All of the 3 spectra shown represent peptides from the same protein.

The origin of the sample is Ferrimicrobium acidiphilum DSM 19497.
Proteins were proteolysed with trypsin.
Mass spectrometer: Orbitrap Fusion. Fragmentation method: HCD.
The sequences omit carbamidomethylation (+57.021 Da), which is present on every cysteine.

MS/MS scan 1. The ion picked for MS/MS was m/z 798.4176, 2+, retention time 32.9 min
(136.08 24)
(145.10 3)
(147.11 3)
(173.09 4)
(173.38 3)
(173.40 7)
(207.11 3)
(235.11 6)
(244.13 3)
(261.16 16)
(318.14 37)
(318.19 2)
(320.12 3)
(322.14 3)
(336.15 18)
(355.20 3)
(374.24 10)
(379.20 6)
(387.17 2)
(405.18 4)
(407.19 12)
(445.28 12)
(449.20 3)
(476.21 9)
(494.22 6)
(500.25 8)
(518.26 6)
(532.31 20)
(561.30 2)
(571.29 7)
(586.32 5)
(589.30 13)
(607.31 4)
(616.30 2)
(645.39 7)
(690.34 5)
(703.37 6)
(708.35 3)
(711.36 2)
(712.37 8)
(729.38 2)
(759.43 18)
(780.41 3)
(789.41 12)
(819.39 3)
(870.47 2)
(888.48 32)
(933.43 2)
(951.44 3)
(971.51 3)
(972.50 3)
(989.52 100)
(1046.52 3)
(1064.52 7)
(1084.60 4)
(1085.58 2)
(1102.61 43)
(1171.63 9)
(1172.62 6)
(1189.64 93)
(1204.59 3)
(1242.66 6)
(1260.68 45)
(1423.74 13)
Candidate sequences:
#1 ATYASLTENLSALNK | confident
Assignments: y9 = 989.52, y11 = 1189.64, y12 = 1260.68, y10 = 1102.61, b3-H2O = 318.14, y8 = 888.48, imm Y = 136.08, y5 = 532.31, y7 = 759.43, b3 = 336.15, y2 = 261.16, b6-H2O = 589.30, y13 = 1423.74, y4 = 445.28, precursor-H2O^2 = 789.41, b4 = 407.19, y3 = 374.24, y11-H2O = 1171.63, b5-H2O = 476.21, y13^2 = 712.37, y6 = 645.39, b10 = 1064.52, a4 = 379.20, b5 = 494.22, y13-H2O^2 = 703.37, y11-NH3 = 1172.62, int(YA) = 235.11, y12-H2O = 1242.66, b7-H2O = 690.34, y11-H2O^2 = 586.32, y10-H2O = 1084.60, b6 = 607.31, b2 = 173.09, b8-H2O = 819.39, y1 = 147.11, a2 = 145.10, b7 = 708.35, y9-H2O = 971.51, int(YA-CO) = 207.11, y9-NH3 = 972.50, b10-H2O = 1046.52, b12-H2O = 1204.59, y2-NH3 = 244.13, int(YAS) = 322.14, b9 = 951.44, y10-NH3 = 1085.58, y8-H2O = 870.47, b9-H2O = 933.43

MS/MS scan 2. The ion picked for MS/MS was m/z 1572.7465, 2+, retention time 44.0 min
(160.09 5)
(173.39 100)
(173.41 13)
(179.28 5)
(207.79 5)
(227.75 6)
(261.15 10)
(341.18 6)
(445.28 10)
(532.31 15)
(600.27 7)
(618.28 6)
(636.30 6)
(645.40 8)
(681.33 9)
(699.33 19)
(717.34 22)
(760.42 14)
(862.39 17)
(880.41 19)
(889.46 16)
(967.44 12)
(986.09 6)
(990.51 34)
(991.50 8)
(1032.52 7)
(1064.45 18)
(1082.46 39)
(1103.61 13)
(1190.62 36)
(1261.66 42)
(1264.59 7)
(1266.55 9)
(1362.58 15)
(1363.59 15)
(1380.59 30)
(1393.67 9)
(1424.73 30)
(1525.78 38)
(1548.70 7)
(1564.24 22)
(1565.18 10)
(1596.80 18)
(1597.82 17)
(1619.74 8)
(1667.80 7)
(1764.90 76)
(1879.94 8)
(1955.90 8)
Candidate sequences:
#1 GSTISGDVYSDPSNPAATYASLTEN(deam)LSALNK | confident
Assignments: y17 = 1764.90, y12 = 1261.66, b11 = 1082.46, y14 = 1525.78, y11 = 1190.62, y9 = 990.51, b14 = 1380.59, y13 = 1424.73, precursor-NH3^2 = 1564.24, b8 = 717.34, b9 = 880.41, b8-H2O = 699.33, b11-H2O = 1064.45, y15 = 1596.80, b9-H2O = 862.39, y8 = 889.46, y5 = 532.31, b14-H2O iso1 = 1363.59, b14-H2O = 1362.58, y7 = 760.42, y10 = 1103.61, b10 = 967.44, y2 = 261.15, y4 = 445.28, y27^2 = 1393.67, b13 = 1266.55, y6 = 645.40, b17 = 1619.74, b16 = 1548.70, b7-H2O = 600.27, b7 = 618.28, b4-H2O = 341.18

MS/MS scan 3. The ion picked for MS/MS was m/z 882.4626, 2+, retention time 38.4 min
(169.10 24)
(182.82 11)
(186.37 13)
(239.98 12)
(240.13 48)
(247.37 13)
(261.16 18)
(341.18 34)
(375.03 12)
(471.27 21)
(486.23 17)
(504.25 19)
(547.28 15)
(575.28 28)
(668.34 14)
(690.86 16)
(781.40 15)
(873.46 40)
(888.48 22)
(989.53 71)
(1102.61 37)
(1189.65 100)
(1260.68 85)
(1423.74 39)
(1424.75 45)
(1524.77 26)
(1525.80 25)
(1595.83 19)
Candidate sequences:
#1 PAATYASLTENLSALNK | confident
Assignments: y11 = 1189.65, y12 = 1260.68, y9 = 989.53, b3 = 240.13, y13 iso1 = 1424.75, precursor-H2O^2 = 873.46, y13 = 1423.74, y10 = 1102.61, b4 = 341.18, b6 = 575.28, b2 = 169.10, y8 = 888.48, y15 = 1595.83, b5 = 504.25, y2 = 261.16, b5-H2O = 486.23

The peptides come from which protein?
Lipoprotein (FEAC_17750, A0A0D8FT10).

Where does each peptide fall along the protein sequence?
GSTISGDVYSDPSNPAATYASLTENLSALNK (81-111), PAATYASLTENLSALNK (95-111), ATYASLTENLSALNK (97-111).

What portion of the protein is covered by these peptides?
10% (31 of 307 residues).